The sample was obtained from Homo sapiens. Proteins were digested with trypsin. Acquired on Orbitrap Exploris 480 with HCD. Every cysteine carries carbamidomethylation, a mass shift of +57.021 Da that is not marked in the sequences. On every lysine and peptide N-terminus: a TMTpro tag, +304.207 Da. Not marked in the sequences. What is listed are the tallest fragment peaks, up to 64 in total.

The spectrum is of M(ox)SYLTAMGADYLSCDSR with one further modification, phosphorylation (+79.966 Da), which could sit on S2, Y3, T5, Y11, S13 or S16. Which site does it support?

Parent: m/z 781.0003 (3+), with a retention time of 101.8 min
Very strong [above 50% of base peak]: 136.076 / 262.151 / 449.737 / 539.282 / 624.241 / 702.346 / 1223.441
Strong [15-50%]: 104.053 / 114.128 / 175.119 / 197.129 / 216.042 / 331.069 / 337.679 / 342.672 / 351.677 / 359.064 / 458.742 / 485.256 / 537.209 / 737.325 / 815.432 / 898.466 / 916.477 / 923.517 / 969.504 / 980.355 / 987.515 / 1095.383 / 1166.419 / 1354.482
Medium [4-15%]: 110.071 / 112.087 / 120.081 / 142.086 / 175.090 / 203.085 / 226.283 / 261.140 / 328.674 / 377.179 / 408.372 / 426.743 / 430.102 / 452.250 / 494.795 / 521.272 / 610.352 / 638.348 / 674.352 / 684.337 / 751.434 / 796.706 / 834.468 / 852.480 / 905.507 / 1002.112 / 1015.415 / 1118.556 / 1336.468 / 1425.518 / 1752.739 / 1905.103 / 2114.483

The modification must be on Y11, not on S13, to fit y(5) at 624.241 and y(6) at 737.325. Evidence: y(2) at 262.151, y(5) at 624.241 and y(6) at 737.325. Fits Y11. Does not fit S16. Checked against b(5) at 916.477, y(8) at 1095.383 and y(10) at 1223.441: Y11 fits, no fit for T5. The position is Y11, as in M(ox)SYLTAMGADY(ph)LSCDSR.

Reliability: 99%
Peak assignments:
ion	m/z
immonium M	104.053
immonium R-NH3	112.087
immonium Y	136.076
AM-CO internal	175.090
y(1)	175.119
AM internal	203.085
immonium Y(ph)	216.042
y(2)	262.151
DY(ph)-CO internal	331.069
DY(ph) internal	359.064
y(3)	377.179
ADY(ph) internal	430.102
b(1)	452.250
b(2)-H2O	521.272
y(4)	537.209
b(2)	539.282
y(5)	624.241
b(3)-CH4SO	638.348
a(3)	674.352
b(3)-H2O	684.337
b(3)	702.346
y(6)	737.325
b(4)-CH4SO	751.434
b(4)	815.432
b(5)-CH4SO	852.480
b(5)-H2O	898.466
b(5)	916.477
b(6)-CH4SO	923.517
b(6)-H2O	969.504
y(7)	980.355
b(6)	987.515
y(8)	1095.383
b(7)	1118.556
y(9)	1166.419
y(10)	1223.441
y(11)-H2O	1336.468
y(11)	1354.482
y(12)	1425.518